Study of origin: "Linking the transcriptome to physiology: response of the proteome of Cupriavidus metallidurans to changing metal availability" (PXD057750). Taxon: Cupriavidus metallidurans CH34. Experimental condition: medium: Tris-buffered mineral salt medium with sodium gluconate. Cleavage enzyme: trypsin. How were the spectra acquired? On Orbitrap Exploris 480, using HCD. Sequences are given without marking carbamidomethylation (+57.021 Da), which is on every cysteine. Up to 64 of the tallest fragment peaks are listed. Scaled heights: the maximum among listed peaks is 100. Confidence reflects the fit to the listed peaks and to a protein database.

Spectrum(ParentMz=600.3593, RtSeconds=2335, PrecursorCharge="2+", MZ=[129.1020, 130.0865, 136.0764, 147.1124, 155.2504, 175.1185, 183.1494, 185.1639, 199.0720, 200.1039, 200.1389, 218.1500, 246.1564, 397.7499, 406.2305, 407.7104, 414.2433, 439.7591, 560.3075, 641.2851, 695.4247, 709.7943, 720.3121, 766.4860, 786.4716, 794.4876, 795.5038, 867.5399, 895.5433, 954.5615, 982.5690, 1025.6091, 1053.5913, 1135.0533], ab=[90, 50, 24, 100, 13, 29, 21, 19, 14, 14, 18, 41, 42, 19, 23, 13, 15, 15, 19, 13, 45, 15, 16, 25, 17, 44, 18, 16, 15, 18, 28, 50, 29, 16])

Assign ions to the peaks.
147.1124 [y1], 218.1500 [y2], 406.2305 [y4], 786.4716 [y8], 414.2433 [b4], 695.4247 [b7], 794.4876 [b8], 397.7499 [b8^2], 895.5433 [b9], 982.5690 [b10], 1053.5913 [b11], 129.1020 [y1-H2O], 130.0865 [y1-NH3], 200.1389 [y2-H2O], 439.7591 [b9-NH3^2], 867.5399 [a9], 1025.6091 [a11]

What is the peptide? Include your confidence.
GSLRPLAVTSAK (prob. 99%)

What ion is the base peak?
The peak at m/z 147.1124 is the ion y1, which here means the last residue (K), charge 1+.

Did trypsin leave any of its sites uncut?
Missed sites: 0.

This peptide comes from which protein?
Extra-cytoplasmic solute receptor (bugT, Q1LDG3), residues 222 to 233.